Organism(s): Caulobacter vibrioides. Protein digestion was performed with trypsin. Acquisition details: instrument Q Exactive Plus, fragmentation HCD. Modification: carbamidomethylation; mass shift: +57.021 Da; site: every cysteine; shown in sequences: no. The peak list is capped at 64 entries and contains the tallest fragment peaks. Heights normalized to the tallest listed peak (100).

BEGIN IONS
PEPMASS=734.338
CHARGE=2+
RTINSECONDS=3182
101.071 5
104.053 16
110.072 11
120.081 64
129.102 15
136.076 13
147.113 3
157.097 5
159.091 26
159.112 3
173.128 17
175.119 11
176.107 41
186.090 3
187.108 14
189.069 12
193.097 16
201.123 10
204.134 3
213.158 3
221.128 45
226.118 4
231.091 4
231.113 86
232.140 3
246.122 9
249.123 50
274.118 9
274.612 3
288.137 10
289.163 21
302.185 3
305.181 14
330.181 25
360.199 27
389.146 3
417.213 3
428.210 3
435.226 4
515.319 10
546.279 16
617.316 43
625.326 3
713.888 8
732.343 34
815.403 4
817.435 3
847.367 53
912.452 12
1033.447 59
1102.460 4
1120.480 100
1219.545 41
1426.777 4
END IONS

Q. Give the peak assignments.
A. y1 +R (175.119), y2 +G (232.140), y3 +G (289.163), y4 +A (360.199), y5 +W (546.279), y6 +A (617.316), y7 +D (732.343), y8 +D (847.367), y9 +W (1033.447), y10 +S (1120.480), y11 +V (1219.545), b2 +FT (249.123), b4 +VS (435.226), y10-H2O (1102.460), b2-H2O (231.113), b3-H2O (330.181), b4-H2O (417.213), a2 (221.128), int(VS-CO) (159.112), int(TV-CO) (173.128), int(VS) (187.108), int(TV) (201.123), int(SW-CO) (246.122), int(SW) (274.118), int(SWD) (389.146), imm(F) (120.081), imm(W) (159.091)

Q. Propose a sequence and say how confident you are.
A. FTVSWDDAWAGGR, confident
Likely co-fragmented peptide: MGVAPSDKLVADTVHEQMSQLPPTTRPFDPITGK (5+), giving y1 (147.113), b2 (189.069), y2 (204.134), b3 (288.137), y3 (305.181), y5 (515.319), y13 (1426.777)